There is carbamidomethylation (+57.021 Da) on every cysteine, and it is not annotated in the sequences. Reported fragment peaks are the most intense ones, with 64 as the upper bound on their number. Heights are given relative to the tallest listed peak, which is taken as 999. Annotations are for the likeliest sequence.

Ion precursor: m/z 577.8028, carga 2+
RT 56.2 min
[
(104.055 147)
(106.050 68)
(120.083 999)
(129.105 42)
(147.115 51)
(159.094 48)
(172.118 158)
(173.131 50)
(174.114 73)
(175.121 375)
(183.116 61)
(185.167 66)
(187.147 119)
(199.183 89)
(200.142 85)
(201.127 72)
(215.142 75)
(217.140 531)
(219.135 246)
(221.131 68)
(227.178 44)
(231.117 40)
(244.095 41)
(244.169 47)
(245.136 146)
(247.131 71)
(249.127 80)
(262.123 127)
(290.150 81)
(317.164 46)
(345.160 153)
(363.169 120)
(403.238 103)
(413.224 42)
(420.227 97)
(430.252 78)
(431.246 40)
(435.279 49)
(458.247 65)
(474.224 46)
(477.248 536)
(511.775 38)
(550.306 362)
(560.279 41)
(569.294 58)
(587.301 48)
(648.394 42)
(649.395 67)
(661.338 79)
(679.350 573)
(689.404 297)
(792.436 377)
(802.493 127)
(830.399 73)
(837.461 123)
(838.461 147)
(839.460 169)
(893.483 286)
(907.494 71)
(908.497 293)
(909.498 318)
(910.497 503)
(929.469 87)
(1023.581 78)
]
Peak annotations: y1 +R at 175.12; y2 +D at 290.15; y3 +I at 403.24; y4 +F at 550.31; y5 +E at 679.35; y6 +L at 792.44; y7 +T at 893.48; b3 +GGF at 262.12; b4 +T at 363.17; y5-H2O at 661.34; y8-H2O++ at 511.78; b4-H2O at 345.16; b5-H2O at 458.25; prec-NH3++ at 569.29; F immonium at 120.08
Peptide candidates:
1. GGFTLEFIDR (0.99)
Modified residues: none
Formula: C53H79N13O16
Calculated monoisotopic mass: 1153.5768 Da
Intensity explained: 39%
Bonds covered: 7 of 9
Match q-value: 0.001
Observed mass: 1153.591 Da

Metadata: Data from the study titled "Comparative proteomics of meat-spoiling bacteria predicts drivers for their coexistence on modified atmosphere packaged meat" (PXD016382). The sample: material: bacterial cells; medium: meat simulation medium; time: exponential growth phase. The proteins underwent trypsin digestion. MS/MS on Q Exactive HF-X, fragmentation by HCD.